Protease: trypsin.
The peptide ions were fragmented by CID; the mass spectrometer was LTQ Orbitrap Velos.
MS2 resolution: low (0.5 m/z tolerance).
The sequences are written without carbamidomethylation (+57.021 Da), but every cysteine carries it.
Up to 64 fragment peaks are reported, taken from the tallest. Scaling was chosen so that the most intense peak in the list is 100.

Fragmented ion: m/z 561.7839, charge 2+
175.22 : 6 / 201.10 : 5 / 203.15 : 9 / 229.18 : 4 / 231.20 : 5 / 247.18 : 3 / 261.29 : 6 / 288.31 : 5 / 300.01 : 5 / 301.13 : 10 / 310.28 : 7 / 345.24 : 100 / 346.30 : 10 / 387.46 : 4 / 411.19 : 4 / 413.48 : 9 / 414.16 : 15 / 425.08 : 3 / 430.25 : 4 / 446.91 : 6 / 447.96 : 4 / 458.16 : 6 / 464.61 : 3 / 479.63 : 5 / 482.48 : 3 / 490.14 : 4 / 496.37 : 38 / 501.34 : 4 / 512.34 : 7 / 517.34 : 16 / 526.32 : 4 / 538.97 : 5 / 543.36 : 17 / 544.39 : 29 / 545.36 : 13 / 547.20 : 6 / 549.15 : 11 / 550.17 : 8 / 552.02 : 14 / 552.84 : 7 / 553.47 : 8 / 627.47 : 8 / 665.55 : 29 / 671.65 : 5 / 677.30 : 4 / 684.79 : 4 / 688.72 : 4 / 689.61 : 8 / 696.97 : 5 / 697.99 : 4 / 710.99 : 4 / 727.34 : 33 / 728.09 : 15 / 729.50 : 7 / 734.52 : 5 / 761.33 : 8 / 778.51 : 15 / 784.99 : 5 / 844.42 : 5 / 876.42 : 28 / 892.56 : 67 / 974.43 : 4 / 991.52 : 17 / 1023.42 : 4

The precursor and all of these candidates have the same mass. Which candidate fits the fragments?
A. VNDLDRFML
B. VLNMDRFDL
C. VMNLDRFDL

C; VMNLDRFDL.

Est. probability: 99%
Matched peaks:
203.15,a2
229.18,y2-H2O
231.20,b2
247.18,y2
345.24,b3
446.91,y7++
496.37,b8++
512.34,y8++
665.55,y5
729.50,b6
778.51,y6
876.42,b7
892.56,y7
974.43,b8-NH3
991.52,b8